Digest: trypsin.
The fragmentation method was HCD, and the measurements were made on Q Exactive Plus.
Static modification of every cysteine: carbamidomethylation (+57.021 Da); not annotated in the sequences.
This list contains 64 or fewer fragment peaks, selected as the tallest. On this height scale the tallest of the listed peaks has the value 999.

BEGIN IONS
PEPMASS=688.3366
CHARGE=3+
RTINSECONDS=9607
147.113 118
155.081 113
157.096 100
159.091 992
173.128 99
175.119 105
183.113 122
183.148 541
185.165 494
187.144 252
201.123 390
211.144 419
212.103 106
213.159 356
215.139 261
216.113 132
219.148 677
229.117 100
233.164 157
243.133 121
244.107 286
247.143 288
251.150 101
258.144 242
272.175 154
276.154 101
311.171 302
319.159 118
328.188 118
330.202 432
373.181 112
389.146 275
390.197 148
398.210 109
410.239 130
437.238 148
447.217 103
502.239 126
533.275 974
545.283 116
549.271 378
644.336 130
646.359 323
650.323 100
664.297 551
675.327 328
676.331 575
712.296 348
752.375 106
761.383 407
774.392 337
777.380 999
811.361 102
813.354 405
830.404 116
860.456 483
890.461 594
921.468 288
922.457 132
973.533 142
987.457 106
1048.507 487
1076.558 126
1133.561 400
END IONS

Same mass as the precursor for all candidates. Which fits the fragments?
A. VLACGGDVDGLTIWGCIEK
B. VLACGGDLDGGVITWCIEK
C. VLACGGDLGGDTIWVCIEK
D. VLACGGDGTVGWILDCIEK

Pick D, VLACGGDGTVGWILDCIEK.

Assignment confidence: 0.99
Identified fragments: y1 +K = 147.113 | y2 +E = 276.154 | y4 +CI = 549.271 | y5 +D = 664.297 | y6 +L = 777.380 | y7 +I = 890.461 | y8 +W = 1076.558 | y9 +G = 1133.561 | b2 +VL = 213.159 | b11 = 987.457 | y2-18 = 258.144 | b9-18 = 813.354 | a2 = 185.165 | internal LDC = 389.146 | imm(W) = 159.091